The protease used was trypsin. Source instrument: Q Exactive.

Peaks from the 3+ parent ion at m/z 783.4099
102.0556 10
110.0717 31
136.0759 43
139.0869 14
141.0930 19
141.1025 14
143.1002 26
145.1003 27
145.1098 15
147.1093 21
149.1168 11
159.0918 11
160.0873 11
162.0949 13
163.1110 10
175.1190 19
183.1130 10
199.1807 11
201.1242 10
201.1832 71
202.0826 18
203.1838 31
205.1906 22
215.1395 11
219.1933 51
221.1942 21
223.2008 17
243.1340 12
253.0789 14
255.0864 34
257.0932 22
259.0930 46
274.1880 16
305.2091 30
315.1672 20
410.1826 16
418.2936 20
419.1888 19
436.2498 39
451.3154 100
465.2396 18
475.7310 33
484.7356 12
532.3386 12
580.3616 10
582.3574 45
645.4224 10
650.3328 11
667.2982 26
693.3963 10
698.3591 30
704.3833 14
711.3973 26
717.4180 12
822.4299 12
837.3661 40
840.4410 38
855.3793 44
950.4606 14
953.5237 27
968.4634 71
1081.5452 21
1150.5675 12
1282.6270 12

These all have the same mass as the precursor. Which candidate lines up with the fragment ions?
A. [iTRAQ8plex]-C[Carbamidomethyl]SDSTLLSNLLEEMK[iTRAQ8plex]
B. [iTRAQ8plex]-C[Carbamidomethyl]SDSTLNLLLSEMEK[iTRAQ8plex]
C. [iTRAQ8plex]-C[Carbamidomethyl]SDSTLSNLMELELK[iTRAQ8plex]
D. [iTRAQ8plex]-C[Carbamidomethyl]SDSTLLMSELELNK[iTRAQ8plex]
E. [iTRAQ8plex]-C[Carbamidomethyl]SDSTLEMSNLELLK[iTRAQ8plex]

[iTRAQ8plex]-C[Carbamidomethyl]SDSTLLSNLLEEMK[iTRAQ8plex], labeled A. Per candidate, the matched b and y ions number 11 for A, 8 for B, 6 for C, 6 for D and 5 for E.

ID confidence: secure
Labelled peaks: 451.3154 y1 | 582.3574 y2 | 711.3973 y3 | 840.4410 y4 | 953.5237 y5 | 465.2396 b1 | 667.2982 b3 | 855.3793 b5 | 968.4634 b6 | 1081.5452 b7 | 1282.6270 b9 | 822.4299 y4-18 | 837.3661 b5-18 | 950.4606 b6-18 | 1150.5675 b8-18 | 315.1672 internal LSN | 102.0556 imm. E | 305.2091 whole tag